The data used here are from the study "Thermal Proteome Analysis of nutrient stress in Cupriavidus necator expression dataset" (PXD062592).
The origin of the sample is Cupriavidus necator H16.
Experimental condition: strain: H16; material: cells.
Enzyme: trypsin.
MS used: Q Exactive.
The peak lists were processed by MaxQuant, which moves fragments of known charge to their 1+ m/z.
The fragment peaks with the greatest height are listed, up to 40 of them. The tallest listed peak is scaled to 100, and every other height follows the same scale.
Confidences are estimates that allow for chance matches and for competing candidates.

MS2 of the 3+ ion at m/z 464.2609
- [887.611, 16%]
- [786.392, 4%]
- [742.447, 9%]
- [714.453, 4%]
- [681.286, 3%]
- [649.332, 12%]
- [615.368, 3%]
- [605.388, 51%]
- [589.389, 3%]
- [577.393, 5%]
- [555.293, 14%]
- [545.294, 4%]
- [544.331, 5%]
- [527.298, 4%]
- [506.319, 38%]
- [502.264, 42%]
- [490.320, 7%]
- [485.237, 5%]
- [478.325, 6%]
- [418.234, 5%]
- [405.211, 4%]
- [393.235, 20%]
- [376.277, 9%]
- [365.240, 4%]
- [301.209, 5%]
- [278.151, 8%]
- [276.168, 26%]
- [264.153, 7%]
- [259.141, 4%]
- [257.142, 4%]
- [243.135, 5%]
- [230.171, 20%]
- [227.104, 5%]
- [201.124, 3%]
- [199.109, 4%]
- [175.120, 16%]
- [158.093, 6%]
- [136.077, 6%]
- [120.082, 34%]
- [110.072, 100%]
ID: [TMT6plex]-YIVHFPETR 99%
Modified residues: a TMT 6/10/11-plex tag on the N-terminus
Theoretical neutral mass: 1389.7608 Da
Precursor mass error: +0.1 ppm
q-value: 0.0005
From protein: Phosphoenolpyruvate carboxykinase [GTP] (pepck, Q0K5F4)
Species: Cupriavidus necator
Measured neutral mass: 1389.761 Da
Order not shown by the fragments: none
Interpreted peaks: y1 175.12, y2 276.17, y3 405.21, y4 502.26, y5 649.33, y6 786.39, b1 393.24, b2 506.32, b3 605.39, b4 742.45, y1-NH3 158.09, y2-NH3 259.14, y4-NH3 485.24, a1 365.24, a2 478.33, a3 577.39, a4 714.45, int. PE-CO 199.11, int. PE 227.10, immonium H 110.07, immonium F 120.08, immonium Y 136.08, intact tag 230.17